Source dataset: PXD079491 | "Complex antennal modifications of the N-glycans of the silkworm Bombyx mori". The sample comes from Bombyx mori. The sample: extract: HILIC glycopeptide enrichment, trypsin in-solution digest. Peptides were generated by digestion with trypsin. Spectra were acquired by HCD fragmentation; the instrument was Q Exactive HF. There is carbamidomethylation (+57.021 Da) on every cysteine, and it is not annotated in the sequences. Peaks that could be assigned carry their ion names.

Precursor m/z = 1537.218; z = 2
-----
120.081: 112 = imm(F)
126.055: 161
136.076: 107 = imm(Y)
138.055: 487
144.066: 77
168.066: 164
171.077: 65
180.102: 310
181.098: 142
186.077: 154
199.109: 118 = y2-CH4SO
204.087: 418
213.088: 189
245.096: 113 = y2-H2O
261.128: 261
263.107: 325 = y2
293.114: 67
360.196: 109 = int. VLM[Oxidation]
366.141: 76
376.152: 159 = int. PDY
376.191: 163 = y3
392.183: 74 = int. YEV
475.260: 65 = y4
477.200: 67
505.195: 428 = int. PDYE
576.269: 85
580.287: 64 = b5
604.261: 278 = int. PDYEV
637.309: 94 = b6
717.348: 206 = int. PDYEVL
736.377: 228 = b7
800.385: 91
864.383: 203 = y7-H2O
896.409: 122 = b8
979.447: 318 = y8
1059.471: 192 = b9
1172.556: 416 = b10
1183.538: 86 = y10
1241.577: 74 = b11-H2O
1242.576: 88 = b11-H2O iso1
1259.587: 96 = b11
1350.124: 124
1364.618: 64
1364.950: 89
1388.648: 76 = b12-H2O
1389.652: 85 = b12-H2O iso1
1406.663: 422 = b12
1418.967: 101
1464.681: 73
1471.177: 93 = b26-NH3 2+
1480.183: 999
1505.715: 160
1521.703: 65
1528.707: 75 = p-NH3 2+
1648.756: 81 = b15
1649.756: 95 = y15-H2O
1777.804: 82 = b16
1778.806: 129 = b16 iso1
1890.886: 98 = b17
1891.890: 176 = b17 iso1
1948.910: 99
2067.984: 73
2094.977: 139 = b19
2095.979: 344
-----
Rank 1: VQQSHGVCYISFGGQELGFPDYEVLM[Oxidation]P (0.99)
Mods: oxidation on M26
Formula: C138H201N33O43S2
Share of listed intensity explained: 54%
Bonds covered: 15 of 26
Measured neutral mass: 3072.421 Da
Residues whose order the peaks leave open: V1-H5, G13-Q15, G18-F19, P20-E23, M26-P27